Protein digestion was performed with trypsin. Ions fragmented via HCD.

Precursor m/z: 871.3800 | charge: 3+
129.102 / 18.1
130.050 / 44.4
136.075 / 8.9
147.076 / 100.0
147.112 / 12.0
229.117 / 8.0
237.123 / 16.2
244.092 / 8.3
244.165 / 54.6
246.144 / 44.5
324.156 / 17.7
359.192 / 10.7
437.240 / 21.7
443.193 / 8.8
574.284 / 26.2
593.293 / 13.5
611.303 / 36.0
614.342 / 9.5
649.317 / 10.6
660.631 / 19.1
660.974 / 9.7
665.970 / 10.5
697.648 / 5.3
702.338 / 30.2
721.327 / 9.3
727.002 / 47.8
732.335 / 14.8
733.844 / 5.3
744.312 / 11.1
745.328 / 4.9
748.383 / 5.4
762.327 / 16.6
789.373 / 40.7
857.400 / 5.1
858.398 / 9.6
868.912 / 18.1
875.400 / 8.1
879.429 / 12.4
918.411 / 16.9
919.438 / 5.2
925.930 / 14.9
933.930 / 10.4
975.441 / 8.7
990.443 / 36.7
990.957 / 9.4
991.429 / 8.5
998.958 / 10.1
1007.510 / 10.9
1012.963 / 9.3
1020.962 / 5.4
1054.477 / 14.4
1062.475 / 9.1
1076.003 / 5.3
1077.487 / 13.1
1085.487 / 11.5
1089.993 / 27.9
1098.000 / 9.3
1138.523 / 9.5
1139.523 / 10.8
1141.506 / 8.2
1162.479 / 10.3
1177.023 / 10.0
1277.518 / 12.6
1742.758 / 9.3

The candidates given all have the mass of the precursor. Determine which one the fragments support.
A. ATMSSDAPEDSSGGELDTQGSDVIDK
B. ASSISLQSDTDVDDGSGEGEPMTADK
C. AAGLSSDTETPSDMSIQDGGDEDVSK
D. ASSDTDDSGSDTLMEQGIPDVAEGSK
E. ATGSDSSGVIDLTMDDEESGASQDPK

ATGSDSSGVIDLTMDDEESGASQDPK, choice E.

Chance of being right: 99%
Marked peaks: 147.112 -> y1 +K; 244.165 -> y2 +P; 359.192 -> y3 +D; 574.284 -> y5 +SQ; 702.338 -> y7 +GA; 789.373 -> y8 +S; 918.411 -> y9 +E; 1162.479 -> y11 +DE; 1277.518 -> y12 +D; 975.441 -> y18++; 762.327 -> b9; 875.400 -> b10 +I; 990.443 -> b11 +D; 129.102 -> y1-H2O; 744.312 -> b9-H2O; 857.400 -> b10-H2O